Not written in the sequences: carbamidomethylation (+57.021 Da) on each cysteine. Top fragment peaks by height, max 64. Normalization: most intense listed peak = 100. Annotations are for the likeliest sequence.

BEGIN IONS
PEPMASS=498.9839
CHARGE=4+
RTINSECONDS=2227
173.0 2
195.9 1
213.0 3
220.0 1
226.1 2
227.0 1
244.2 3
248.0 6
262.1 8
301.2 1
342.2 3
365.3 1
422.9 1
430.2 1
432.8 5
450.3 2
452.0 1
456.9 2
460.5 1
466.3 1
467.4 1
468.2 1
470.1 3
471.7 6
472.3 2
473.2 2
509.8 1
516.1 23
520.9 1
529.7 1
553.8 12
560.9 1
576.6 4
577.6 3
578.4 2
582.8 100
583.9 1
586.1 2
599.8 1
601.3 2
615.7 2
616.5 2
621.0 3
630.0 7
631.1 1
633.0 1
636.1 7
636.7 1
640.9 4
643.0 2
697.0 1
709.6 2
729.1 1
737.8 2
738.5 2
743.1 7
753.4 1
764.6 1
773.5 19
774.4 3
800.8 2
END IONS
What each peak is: y2 at 262.1, y5 at 601.3, y10++ at 640.9, y12++ at 737.8, y13++ at 773.5, y13+++ at 516.1, y14+++ at 553.8, y15+++ at 582.8, b2 at 248.0
Putative IDs:
1) SCSIAGHCYIDKIPEDK (prob. 99%)
Error: -0.8 ppm | Explained intensity: 61% | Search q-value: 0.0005 | Protein match: Phospholipid-transporting ATPase DRS2 (DRS2, P39524) | Organism: Saccharomyces cerevisiae | Neutral mass: 1991.906 Da

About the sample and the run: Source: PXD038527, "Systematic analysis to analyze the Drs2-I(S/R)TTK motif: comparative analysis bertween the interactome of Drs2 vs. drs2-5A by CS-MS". Species: Saccharomyces cerevisiae. Sample conditions: material: cells; treatment: DSSO crosslinking 2.5 mM; extract: GFP-Trap pull-down. Enzymatic digestion was performed using trypsin. How were the spectra acquired? On LTQ Orbitrap Velos, using CID. MS2 resolution: low (0.5 m/z tolerance).